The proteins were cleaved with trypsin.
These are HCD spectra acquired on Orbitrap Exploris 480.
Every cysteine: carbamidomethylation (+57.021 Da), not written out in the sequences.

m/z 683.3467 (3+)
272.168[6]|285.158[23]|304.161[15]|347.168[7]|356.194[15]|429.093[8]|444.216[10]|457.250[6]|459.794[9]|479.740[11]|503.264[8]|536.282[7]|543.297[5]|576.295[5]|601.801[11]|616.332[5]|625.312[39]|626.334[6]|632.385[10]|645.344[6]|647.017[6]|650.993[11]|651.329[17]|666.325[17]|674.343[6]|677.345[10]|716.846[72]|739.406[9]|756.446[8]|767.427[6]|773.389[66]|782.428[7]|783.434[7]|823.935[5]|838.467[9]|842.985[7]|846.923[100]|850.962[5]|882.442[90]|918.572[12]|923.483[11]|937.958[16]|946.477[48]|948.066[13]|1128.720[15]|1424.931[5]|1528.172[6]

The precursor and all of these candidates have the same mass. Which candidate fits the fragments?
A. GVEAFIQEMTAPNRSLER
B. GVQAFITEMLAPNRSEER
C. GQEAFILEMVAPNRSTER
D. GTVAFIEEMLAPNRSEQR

It is B, GVQAFITEMLAPNRSEER. Matched ions (b and y): 2 for A, 14 for B, 1 for C and 0 for D.

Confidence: 0.99
Fragment matches: 304.161: y2 +ER, 444.216: y7^2, 479.740: y8^2 +A, 536.282: y9^2 +L, 601.801: y10^2 +M, 666.325: y11^2 +E, 716.846: y12^2 +T, 773.389: y13^2 +I, 846.923: y14^2 +F, 882.442: y15^2 +A, 946.477: y16^2 +Q, 285.158: b3 +GVQ, 356.194: b4 +A, 503.264: b5 +F, 937.958: y16-NH3^2, 677.345: parent-H2O^3